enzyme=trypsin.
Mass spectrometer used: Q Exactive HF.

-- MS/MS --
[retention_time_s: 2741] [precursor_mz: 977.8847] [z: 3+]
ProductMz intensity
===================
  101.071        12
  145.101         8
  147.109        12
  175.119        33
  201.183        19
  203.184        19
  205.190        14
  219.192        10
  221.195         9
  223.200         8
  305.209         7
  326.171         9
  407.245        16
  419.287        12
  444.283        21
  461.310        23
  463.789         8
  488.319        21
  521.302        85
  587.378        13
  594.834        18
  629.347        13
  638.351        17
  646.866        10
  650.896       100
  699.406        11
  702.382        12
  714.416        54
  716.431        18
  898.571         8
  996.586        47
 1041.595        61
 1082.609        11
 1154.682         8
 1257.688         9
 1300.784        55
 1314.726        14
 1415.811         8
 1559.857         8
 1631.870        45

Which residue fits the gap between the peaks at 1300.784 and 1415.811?
The residue matching the gap of 115.027 is aspartate (D), residue mass 115.027.

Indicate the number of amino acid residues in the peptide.
A total of 21 residues.

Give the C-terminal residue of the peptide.
Arginine (R)

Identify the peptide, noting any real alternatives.
(itraq8)-RPSAPIDFSQIDPGK(itraq8)PESILR
How sure: very strong

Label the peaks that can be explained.
immonium Q 101.071; y1 175.119; tag ion 305.209; internal-PID 326.171; b5++ 407.245; b1 461.310; b6++ 463.789; y4 488.319; b7++ 521.302; internal-PGK(itraq8) 587.378; b8++ 594.834; b9-H2O++ 629.347; b9++ 638.351; y9++ 650.896; b4-NH3 699.406; b10++ 702.382; y6 714.416; b4 716.431; b7 1041.595; b9-H2O 1257.688; y9 1300.784; y10 1415.811; b12 1631.870

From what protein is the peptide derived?
LRP chaperone MESD (A0A8C2RS76), residues 84 to 104; the same sequence is also encoded elsewhere (other genes: 1).